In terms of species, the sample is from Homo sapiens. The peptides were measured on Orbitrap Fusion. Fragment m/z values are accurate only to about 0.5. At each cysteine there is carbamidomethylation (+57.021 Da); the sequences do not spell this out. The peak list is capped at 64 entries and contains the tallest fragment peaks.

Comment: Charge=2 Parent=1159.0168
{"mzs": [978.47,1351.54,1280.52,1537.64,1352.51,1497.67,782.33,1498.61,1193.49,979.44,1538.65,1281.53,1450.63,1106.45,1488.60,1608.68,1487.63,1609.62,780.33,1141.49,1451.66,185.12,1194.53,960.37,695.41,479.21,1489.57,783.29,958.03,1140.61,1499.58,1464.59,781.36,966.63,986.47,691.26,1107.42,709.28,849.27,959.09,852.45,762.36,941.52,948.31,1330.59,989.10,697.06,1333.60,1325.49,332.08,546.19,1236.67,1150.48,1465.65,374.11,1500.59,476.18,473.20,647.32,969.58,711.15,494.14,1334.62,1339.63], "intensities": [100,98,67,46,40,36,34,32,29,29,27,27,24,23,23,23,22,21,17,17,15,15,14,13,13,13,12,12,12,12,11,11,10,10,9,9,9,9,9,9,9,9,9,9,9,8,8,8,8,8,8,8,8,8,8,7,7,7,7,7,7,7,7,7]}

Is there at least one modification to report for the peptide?
Yes, it has a heavy SILAC label on R22.

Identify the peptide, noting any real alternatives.
DSFGSSQASVASSQPVSSEMYR[+10.0083]
Chance of being right: 99%
Runners-up: nothing close

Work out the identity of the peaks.
m/z 185.12: y1
m/z 332.08: b3-H2O
m/z 476.18: b5-H2O
m/z 479.21: y3
m/z 494.14: b5
m/z 691.26: b7-H2O
m/z 695.41: y5
m/z 709.28: b7
m/z 762.36: b8-H2O
m/z 780.33: b8
m/z 781.36: b8 iso1
m/z 782.33: y6
m/z 783.29: y6 iso1
m/z 849.27: b9-H2O
m/z 948.31: b10-H2O
m/z 960.37: y8-H2O
m/z 978.47: y8
m/z 979.44: y8 iso1
m/z 1106.45: y9
m/z 1193.49: y10
m/z 1194.53: y10 iso1
m/z 1280.52: y11
m/z 1281.53: y11 iso1
m/z 1333.60: y12-H2O
m/z 1339.63: b14
m/z 1351.54: y12
m/z 1352.51: y12 iso1
m/z 1450.63: y13
m/z 1451.66: y13 iso1
m/z 1537.64: y14
m/z 1538.65: y14 iso1
m/z 1608.68: y15
m/z 1609.62: y15 iso1

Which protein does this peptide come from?
Disabled homolog 2 (DAB2, P98082), residues 741 to 762.

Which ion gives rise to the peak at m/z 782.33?
m/z 782.33 is assigned as y6, that is, the last 6 residues (SSEMYR), charge 1+.

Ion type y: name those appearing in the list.
y1, y3, y5, y6, y8, y9, y10, y11, y12, y13, y14 and y15.

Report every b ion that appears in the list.
b5, b7, b8 and b14.